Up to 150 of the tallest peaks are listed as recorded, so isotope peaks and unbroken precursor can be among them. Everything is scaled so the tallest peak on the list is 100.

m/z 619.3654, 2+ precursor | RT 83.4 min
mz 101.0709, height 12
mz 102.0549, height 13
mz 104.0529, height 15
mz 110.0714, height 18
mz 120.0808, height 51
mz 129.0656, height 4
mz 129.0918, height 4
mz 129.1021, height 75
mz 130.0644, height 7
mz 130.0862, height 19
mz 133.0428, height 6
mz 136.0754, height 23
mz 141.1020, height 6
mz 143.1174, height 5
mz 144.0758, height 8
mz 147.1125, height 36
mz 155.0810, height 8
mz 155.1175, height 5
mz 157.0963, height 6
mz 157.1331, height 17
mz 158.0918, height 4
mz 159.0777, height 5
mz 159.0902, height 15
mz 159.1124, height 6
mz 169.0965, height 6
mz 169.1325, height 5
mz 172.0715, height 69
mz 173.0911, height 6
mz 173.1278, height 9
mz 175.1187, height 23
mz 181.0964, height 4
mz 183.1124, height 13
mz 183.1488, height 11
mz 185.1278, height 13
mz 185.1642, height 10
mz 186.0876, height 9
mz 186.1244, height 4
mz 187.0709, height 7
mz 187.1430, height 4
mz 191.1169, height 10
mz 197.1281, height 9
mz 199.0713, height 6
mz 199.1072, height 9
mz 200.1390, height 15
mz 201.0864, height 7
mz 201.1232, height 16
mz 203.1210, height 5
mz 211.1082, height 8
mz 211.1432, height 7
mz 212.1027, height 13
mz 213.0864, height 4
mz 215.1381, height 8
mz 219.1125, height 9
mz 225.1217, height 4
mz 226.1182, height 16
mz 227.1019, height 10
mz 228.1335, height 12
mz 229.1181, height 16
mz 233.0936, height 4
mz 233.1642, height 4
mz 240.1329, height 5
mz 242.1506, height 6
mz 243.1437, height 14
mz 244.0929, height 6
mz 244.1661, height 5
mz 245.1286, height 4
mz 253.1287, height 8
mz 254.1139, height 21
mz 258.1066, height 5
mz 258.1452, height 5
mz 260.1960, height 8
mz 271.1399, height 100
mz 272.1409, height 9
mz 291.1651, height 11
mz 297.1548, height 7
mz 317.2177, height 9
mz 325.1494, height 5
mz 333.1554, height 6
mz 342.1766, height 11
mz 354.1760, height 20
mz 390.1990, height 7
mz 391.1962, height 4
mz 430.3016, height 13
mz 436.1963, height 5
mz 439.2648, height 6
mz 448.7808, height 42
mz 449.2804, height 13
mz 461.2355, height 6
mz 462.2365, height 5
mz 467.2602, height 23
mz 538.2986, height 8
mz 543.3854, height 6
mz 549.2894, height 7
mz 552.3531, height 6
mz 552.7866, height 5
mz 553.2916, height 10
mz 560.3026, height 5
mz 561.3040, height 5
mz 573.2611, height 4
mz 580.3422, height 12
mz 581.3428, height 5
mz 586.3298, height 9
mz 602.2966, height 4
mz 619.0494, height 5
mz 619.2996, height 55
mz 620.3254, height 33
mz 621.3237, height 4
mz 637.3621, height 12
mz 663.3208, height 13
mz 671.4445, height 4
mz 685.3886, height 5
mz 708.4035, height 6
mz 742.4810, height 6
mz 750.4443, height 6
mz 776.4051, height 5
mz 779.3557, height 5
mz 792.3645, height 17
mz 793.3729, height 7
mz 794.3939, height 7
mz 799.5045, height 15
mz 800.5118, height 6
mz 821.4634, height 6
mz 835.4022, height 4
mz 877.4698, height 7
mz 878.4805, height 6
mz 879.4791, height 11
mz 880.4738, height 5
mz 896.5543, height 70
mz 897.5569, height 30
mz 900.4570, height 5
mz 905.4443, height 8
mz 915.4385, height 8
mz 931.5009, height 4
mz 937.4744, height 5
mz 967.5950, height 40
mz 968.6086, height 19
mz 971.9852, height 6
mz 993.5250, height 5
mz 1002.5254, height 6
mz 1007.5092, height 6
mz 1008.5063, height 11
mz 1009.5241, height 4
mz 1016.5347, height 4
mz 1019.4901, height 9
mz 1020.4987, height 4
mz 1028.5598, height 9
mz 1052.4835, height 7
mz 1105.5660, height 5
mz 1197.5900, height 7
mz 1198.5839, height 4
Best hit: NGVAPGAQIIGIK
Estimated confidence: firm
Mods: none
Theoretical neutral mass: 1236.7190 Da
Error: -2.2 ppm
Bond coverage: 11 of 12
Precursor neutral mass: 1236.716 Da
Order taken from the database: N1-G2
Peak annotations:
y1: 147.1125
y2: 260.1960
y3: 317.2177
y4: 430.3016
y5: 543.3854
y6: 671.4445
y7: 742.4810
y8: 799.5045
y9: 896.5543
y9++: 448.7808
y10: 967.5950
b2: 172.0715
b3: 271.1399
b4: 342.1766
y1-H2O: 129.1021
y1-NH3: 130.0862
b3-H2O: 253.1287
b3-NH3: 254.1139
b4-NH3: 325.1494
a2: 144.0758
a3: 243.1437
internal APG: 226.1182
internal GVA: 228.1335
internal APGA: 297.1548
internal PGAQ: 354.1760
internal PGAQI: 467.2602
internal PGAQII: 580.3422
Imm-Q: 101.0709
b3 13C: 272.1409
y9++ 13C: 449.2804
internal PGAQII 13C: 581.3428
y8 13C: 800.5118
y9 13C: 897.5569

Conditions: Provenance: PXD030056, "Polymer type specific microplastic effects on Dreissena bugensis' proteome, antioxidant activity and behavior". In terms of species, the sample is from Dreissena rostriformis bugensis. Experimental condition: material: digestive gland. Peptides were produced with trypsin as the protease. Instrument | Q Exactive HF-X.